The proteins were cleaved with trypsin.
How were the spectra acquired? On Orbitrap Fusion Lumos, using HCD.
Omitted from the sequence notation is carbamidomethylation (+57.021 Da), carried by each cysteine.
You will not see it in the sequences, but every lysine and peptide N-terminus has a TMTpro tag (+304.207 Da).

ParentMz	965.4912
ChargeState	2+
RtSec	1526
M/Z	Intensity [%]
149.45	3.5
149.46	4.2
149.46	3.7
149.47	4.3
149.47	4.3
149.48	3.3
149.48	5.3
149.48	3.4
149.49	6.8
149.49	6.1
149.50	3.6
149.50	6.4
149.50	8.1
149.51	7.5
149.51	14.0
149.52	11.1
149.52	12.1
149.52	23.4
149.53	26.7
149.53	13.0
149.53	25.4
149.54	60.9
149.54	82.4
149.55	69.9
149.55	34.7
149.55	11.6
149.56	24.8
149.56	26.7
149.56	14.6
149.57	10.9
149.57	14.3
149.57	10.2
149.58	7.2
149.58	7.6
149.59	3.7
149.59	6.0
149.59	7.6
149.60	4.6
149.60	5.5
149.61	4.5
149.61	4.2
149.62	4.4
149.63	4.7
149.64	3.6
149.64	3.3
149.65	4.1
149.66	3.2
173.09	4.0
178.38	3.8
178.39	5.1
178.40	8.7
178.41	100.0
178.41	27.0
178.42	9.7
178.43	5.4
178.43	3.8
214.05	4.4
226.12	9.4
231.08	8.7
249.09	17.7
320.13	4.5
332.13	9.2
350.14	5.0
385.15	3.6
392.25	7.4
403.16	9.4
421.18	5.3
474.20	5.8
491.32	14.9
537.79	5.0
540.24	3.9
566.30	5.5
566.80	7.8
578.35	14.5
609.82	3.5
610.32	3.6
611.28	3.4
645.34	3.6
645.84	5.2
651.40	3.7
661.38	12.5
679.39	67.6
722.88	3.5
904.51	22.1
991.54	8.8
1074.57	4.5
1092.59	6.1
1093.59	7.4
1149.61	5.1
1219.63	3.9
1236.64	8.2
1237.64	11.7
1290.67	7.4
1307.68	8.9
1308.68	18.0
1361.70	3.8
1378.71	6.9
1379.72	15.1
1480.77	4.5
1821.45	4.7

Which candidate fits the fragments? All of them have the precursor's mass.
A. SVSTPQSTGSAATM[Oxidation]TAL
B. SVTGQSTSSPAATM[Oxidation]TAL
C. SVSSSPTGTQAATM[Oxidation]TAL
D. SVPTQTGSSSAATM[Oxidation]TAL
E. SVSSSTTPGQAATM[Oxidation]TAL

Answer: A

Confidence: 99%
Ions assigned:
b1 392.25
b2 491.32
b3 578.35
a4 651.40
b4-H2O 661.38
b4 679.39
b6 904.51
b7 991.54
b8-H2O 1074.57
b8 1092.59
b8 13C 1093.59
b9 1149.61
b10 1236.64
b10 13C 1237.64
b11 1307.68
b12 1378.71